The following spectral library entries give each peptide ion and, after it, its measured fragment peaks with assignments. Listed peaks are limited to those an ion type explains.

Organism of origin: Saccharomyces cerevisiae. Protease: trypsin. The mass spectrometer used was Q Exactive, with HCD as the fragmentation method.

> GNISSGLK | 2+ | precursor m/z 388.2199
84.082 <9> <K-NH3 immonium>
86.097 <100> <L/I immonium>
129.103 <21> <y1-H2O>
130.087 <7> <y1-NH3>
147.113 <20> <y1>
155.045 <4> <b2-NH3>
172.072 <13> <b2>
260.197 <3> <y2>
317.218 <3> <y3>
355.161 <3> <b4-NH3>
404.250 <10> <y4>
491.283 <20> <y5>
604.364 <5> <y6>
Probability correct: 0.99

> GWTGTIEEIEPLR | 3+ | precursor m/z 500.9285
159.092 <17> <W immonium>
175.119 <41> <y1>
216.114 <26> <a2>
244.110 <19> <b2>
260.126 <11> <int. TGT>
288.205 <17> <y2>
385.256 <100> <y3>
496.293 <17> <y4-H2O>
514.301 <60> <y4>
627.386 <29> <y5>
756.426 <30> <y6>
856.393 <16> <b8-H2O>
867.463 <11> <y7-H2O>
885.469 <27> <y7>
Probability correct: 0.99